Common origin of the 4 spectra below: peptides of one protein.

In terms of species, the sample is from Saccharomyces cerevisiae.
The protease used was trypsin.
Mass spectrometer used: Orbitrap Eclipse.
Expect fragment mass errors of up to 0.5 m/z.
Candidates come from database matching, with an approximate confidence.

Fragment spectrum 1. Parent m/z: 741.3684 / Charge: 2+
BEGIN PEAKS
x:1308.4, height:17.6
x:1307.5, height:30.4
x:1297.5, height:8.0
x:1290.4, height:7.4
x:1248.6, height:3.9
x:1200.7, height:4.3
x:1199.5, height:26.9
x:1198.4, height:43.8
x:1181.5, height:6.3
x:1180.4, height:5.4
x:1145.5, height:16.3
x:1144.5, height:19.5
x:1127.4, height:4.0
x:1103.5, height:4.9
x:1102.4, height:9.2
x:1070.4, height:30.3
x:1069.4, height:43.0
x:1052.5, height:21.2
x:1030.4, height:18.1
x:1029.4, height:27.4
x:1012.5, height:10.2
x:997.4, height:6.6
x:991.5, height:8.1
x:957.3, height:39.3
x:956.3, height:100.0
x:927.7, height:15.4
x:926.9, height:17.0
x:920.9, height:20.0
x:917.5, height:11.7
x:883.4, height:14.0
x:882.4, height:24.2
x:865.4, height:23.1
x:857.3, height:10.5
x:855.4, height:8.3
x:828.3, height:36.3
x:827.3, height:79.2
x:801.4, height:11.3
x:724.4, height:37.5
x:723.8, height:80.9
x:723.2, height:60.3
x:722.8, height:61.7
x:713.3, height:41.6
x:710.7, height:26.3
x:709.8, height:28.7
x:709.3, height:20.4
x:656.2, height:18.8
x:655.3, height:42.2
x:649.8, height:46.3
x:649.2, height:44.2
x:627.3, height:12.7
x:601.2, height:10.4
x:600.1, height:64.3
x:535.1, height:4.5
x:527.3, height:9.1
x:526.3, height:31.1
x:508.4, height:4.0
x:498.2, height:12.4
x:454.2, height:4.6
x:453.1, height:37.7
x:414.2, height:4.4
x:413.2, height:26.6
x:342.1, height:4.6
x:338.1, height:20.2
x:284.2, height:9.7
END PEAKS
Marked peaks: b3+ at 284.2; y2+ at 338.1; b4+ at 413.2; y3+ at 453.1; y3+ isotope at 454.2; a5+ at 498.2; b5-H2O+ at 508.4; b5+ at 526.3; b5+ isotope at 527.3; y8++ at 535.1; y4+ at 600.1; y4+ isotope at 601.2; a6+ at 627.3; y10++ at 649.8; b6+ at 655.3; b6+ isotope at 656.2; y5+ at 713.3; y6+ at 827.3; y6+ isotope at 828.3; b8-NH3+ at 865.4; b8+ at 882.4; b8+ isotope at 883.4; y7+ at 956.3; y7+ isotope at 957.3; b9-NH3+ at 1012.5; b9+ at 1029.4; b9+ isotope at 1030.4; y8-NH3+ at 1052.5; y8+ at 1069.4; y8+ isotope at 1070.4; b10-NH3+ at 1127.4; b10+ at 1144.5; b10+ isotope at 1145.5; y9-H2O+ at 1180.4; y9-NH3+ at 1181.5; y9+ at 1198.4; y9+ isotope at 1199.5; b11-NH3+ at 1290.4; y10+ at 1297.5; b11+ at 1307.5; b11+ isotope at 1308.4
Best candidate: ALVELENLM[Oxidation]DYR
Confidence: very strong, 99%

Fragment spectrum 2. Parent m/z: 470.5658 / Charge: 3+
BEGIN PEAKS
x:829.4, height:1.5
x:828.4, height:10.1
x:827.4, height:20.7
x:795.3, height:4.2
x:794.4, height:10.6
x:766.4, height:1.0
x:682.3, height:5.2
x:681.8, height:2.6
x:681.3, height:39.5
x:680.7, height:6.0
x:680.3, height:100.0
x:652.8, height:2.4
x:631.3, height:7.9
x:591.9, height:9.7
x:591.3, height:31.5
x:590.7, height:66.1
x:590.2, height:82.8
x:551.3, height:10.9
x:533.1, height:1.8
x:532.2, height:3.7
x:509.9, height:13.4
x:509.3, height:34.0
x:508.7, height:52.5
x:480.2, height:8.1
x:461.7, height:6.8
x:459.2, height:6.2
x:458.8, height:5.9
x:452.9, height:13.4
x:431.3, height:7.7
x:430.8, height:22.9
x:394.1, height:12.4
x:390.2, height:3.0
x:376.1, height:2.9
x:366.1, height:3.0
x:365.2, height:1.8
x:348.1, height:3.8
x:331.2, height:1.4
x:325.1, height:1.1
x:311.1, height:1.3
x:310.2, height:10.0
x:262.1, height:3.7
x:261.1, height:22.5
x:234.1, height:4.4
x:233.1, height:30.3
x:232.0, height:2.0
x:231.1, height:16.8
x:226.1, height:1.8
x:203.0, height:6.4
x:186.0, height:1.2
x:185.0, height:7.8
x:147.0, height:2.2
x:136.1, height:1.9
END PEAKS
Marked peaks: Imm-Y at 136.1; a2+ at 203.0; b2+ at 231.1; a3+ at 366.1; b3-H2O+ at 376.1; b3+ at 394.1; y7++ at 430.8; y8++ at 480.2; y9++ at 508.7; b5-H2O+ at 532.2; y10++ at 590.2
Best candidate: DDYGVMVLADRR
Confidence: very strong, 99%

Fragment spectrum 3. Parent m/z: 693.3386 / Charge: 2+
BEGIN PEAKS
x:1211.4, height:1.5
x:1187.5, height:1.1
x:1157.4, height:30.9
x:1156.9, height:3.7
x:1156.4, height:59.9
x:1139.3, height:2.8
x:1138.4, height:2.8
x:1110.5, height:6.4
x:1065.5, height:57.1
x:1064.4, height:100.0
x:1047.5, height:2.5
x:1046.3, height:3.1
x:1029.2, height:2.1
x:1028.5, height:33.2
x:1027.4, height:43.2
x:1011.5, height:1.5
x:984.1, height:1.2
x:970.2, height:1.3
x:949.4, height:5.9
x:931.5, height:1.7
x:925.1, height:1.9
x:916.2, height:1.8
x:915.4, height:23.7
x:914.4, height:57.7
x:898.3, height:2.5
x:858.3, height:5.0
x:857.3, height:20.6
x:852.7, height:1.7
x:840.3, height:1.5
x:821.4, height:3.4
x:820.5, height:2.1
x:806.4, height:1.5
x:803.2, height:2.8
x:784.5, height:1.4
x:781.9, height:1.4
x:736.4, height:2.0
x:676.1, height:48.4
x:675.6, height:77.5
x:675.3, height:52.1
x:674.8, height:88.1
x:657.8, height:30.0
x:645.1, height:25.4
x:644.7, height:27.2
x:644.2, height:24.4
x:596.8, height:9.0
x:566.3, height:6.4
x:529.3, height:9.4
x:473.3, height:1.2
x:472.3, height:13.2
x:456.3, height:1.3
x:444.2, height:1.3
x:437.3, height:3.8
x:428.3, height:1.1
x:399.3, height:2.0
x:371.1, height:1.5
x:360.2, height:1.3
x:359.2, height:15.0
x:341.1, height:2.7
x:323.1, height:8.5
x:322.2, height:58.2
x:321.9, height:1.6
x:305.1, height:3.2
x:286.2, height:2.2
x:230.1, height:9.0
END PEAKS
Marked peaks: b2+ at 230.1; y2-NH3+ at 305.1; y2+ at 322.2; b3-H2O+ at 341.1; b3+ at 359.2; b3+ isotope at 360.2; y3+ at 437.3; b4+ at 472.3; b4+ isotope at 473.3; b5+ at 529.3; y4+ at 566.3; b6-NH3+ at 675.3; b7-NH3+ at 803.2; b7+ at 820.5; y6+ at 857.3; y6+ isotope at 858.3; y7+ at 914.4; y7+ isotope at 915.4; b8+ at 949.4; y8+ at 1027.4; y8+ isotope at 1028.5; b9-H2O+ at 1046.3; b9+ at 1064.4; b9+ isotope at 1065.5; y9-H2O+ at 1138.4; y9+ at 1156.4
Best candidate: TKELGYQEDFR
Confidence: very strong, 99%

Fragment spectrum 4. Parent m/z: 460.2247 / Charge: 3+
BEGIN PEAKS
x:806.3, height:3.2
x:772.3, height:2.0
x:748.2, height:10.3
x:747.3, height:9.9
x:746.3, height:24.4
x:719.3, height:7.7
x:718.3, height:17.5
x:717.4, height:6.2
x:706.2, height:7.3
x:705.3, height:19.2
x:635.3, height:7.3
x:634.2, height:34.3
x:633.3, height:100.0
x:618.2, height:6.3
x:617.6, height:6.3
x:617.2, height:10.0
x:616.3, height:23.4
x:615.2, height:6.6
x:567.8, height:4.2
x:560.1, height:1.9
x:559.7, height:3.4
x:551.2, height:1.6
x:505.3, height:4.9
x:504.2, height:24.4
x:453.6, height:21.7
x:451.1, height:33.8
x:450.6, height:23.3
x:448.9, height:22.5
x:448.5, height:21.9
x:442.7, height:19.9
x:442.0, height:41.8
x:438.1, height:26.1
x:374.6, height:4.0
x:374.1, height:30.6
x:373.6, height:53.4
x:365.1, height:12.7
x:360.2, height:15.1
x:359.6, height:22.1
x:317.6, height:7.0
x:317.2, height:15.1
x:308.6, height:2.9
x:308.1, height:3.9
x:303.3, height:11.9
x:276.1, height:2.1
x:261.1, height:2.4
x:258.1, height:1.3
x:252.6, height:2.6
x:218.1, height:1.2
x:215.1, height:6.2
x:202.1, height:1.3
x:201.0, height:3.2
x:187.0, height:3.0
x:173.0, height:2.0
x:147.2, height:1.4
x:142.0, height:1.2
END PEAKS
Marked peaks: b4++ at 215.1; y4++ at 252.6; y2+ at 261.1; b6++ or y5++ at 317.2; y6++ or b7++ at 373.6; b8++ or y7-H2O++ at 438.1; y4+ at 504.2; y4+ isotope at 505.3; y5+ or b6+ at 633.3; y6+ or b7+ at 746.3
Best candidate: KDQGGFIENENK
Confidence: very strong, 99%

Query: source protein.
General transcription and DNA repair factor IIH helicase subunit XPD/RAD3 (RAD3, P06839).

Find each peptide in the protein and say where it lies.
ALVELENLMDYR (82-93), TKELGYQEDFR (94-104), DDYGVMVLADRR (674-685), KDQGGFIENENK (752-763).

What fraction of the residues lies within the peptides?
The sequence coverage is 47 of 778 residues, equal to 6%.